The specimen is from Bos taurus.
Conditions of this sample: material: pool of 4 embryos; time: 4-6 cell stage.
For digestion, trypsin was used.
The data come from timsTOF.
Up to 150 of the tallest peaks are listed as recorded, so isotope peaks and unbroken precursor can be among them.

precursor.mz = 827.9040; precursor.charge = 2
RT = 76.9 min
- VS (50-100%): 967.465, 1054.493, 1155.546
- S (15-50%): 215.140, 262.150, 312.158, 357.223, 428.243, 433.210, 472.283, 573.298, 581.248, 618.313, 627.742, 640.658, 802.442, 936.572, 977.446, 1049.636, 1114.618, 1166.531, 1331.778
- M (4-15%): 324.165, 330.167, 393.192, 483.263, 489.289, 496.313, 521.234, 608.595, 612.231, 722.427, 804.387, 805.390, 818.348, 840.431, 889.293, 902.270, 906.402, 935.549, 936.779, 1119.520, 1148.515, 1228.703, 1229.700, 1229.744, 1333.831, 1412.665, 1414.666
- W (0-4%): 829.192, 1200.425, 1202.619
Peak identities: y8+ 1054.49; y9+ 1155.55; y7+ 967.47; y5+ 618.31; a2+ 215.14; y2+ 262.15; y3-H2O+ 357.22; b3-H2O+ 312.16; b10+ 1166.53; b10-H2O+ 1148.52; b3+ 330.17; y12+ 1412.67; y6+ 804.39
Top hit: EISGLTSYWENLSR
Certainty: almost certain
Modifications: none; Formula: C73H111N19O25; Precursor mass error: -3.9 ppm; Explained intensity: 42%; Bonds covered: 9 of 13; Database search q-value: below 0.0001; Species: Bos taurus; Observed mass: 1653.793 Da; Residues whose order the peaks leave open: E1-I2, G4-L5, N11-L12, S13-R14